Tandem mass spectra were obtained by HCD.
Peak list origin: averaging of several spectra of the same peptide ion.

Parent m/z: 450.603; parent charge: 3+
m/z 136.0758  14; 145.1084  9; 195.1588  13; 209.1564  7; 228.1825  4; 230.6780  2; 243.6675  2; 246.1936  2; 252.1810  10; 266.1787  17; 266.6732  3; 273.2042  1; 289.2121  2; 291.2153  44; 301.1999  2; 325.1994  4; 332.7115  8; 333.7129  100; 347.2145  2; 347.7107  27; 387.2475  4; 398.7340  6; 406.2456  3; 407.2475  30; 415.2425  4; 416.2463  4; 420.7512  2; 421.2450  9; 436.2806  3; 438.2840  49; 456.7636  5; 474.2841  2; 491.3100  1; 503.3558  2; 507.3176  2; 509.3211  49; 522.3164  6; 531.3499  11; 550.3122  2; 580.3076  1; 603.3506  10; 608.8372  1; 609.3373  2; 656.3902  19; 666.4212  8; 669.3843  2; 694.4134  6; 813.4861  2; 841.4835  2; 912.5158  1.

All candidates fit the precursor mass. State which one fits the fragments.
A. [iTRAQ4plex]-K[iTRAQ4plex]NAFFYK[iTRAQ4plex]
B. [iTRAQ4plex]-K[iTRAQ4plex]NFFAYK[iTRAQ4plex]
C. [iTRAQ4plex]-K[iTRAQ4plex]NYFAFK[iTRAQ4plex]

The answer is C.

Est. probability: 0.99
Peak identities: 136.0758: Y immonium, 145.1084: tag ion, 209.1564: b1++, 266.1787: b2++, 273.2042: y1-H2O, 291.2153: y1, 347.7107: b3++, 421.2450: b4++, 438.2840: y2, 456.7636: b5++, 491.3100: y3-H2O, 503.3558: a2, 509.3211: y3, 531.3499: b2, 656.3902: y4, 666.4212: a3, 694.4134: b3, 813.4861: a4, 841.4835: b4, 912.5158: b5